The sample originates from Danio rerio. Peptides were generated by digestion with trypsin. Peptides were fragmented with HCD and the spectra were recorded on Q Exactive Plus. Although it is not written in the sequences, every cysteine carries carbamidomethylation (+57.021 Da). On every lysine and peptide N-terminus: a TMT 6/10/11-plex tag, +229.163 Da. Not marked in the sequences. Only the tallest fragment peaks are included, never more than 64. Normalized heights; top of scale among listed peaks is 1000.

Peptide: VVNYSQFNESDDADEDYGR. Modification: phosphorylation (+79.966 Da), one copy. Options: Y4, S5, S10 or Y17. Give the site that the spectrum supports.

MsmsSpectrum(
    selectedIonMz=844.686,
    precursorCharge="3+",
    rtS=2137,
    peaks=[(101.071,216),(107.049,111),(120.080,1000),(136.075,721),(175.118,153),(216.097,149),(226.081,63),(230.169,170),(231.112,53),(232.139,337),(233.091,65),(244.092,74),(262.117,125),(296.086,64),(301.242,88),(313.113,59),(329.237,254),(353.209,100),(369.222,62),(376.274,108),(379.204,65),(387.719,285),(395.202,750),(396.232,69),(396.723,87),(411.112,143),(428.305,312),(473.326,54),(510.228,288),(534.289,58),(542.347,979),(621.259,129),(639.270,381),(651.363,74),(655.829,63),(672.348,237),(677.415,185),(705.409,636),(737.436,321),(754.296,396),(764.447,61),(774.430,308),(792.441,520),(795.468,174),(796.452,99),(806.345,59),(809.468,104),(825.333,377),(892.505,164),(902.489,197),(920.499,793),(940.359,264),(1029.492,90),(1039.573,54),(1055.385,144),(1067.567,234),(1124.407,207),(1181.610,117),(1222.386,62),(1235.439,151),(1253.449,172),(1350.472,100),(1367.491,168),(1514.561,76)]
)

Looking at b5 at 792.441, b6 at 920.499 and b7 at 1067.567, the match is with S10, not with S5. The site that agrees with b4 at 705.409, b5 at 792.441 and b6 at 920.499 is S10 and not Y4. The assignment to S10 agrees with y3 at 395.202, y5 at 639.270 and y6 at 754.296, while the assignment to Y17 does not. It is on S10, making the peptide VVNYSQFNES[+79.9663]DDADEDYGR.

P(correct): 99%
Peaks accounted for: 101.071: Imm-Q | 120.080: Imm-F | 136.075: Imm-Y | 175.118: y1 | 216.097: internal-SQ | 226.081: internal-NE-H2O | 230.169: intact tag | 232.139: y2 | 244.092: internal-NE | 262.117: internal-FN | 301.242: a1 | 329.237: b1 | 395.202: y3 | 428.305: b2 | 510.228: y4 | 542.347: b3 | 621.259: y5-H2O | 639.270: y5 | 677.415: a4 | 705.409: b4 | 754.296: y6 | 764.447: a5 | 774.430: b5-H2O | 792.441: b5 | 825.333: y7 | 892.505: a6 | 902.489: b6-H2O | 920.499: b6 | 940.359: y8 | 1039.573: a7 | 1055.385: y9 | 1067.567: b7 | 1124.407: y10-H3PO4 | 1181.610: b8 | 1222.386: y10 | 1253.449: y11-H3PO4 | 1367.491: y12-H3PO4 | 1514.561: y13-H3PO4